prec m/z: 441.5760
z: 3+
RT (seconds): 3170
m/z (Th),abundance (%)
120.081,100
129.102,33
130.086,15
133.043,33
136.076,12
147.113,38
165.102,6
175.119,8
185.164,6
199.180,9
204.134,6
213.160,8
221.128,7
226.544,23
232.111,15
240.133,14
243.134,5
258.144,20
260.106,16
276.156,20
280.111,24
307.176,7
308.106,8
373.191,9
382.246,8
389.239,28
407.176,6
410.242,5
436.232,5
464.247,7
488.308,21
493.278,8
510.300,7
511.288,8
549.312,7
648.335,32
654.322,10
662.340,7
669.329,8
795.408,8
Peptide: QKGLTFC(+57.02)VLEK, very strong
PTMs: carbamidomethylation on C7
Calculated monoisotopic mass: 1321.7064 Da
Precursor mass error: -0.2 ppm
Explained intensity: 78%
Backbone bonds with an ion: 6 of 10
Source protein: Triosephosphate isomerase (tpiA, A0ABX5QTV0)
Taxon: Fervidobacterium changbaicum
Observed mass: 1321.706 Da
Fragment annotation:
b2-H2O++ 120.081
y1-H2O 129.102
y1-NH3 130.086
imm(C(cam)) 133.043
y1 147.113
internal VL-CO 185.164
internal VL 213.160
internal C(+57.02)V-CO 232.111
b2-NH3 240.133
internal LE 243.134
y2-H2O 258.144
internal C(+57.02)V 260.106
y2 276.156
internal FC(+57.02)-CO 280.111
internal FC(+57.02) 308.106
internal C(+57.02)VL 373.191
y3 389.239
internal FC(+57.02)V 407.176
b4-NH3 410.242
y4 488.308
b5-H2O 510.300
b5-NH3 511.288
y5 648.335
y6 795.408

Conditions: Species sampled: Fervidobacterium changbaicum. Sample conditions: strain: CBS-1; genome: CP026721. Protease: trypsin. The peptides were measured on Orbitrap Exploris 480.